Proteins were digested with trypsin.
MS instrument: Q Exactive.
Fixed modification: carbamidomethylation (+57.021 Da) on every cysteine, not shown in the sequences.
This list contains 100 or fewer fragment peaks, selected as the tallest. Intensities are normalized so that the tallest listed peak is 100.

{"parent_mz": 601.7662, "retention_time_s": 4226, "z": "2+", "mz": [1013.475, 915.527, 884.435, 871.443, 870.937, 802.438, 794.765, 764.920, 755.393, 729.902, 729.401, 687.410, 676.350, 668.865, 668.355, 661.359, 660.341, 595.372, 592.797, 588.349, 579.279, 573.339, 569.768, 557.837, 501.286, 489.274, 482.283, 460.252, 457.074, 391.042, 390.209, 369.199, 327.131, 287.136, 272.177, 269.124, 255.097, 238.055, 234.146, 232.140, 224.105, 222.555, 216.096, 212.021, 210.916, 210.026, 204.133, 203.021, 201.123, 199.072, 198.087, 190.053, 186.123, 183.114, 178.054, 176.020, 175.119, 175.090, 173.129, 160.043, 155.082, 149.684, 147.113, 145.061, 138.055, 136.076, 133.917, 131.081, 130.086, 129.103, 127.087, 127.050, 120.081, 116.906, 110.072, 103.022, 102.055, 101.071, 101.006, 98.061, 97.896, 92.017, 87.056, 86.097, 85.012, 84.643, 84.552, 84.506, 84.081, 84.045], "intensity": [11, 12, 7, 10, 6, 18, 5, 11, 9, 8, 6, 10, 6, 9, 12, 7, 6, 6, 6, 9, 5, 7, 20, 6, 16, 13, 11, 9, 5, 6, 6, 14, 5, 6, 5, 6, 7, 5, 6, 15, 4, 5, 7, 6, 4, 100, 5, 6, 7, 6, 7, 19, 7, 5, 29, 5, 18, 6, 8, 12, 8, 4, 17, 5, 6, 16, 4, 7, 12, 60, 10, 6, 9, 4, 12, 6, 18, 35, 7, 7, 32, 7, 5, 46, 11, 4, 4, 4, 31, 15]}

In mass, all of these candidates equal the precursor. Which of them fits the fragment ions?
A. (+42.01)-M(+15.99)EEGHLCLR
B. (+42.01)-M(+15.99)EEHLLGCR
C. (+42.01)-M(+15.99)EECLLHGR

Option: C; peptide: (+42.01)-M(+15.99)EECLLHGR.

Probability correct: 0.99
Fragment matches:
84.045  E-H2O immonium
86.097  L/I immonium
102.055  E immonium
110.072  H immonium
175.119  y_1
190.053  b_1
232.140  y_2
255.097  b_2-CH4SO
369.199  y_3
482.283  y_4
569.768  precursor-CH4SO^2+
595.372  y_5
755.393  y_6
884.435  y_7
1013.475  y_8
Apparently also in the isolation window: ASQLDVVVTNR, charge 2, m/z 601.33; its peaks: b_3 287.136, y_3 390.209, y_5 588.349, y_6 687.410, y_7 802.438, y_8 915.527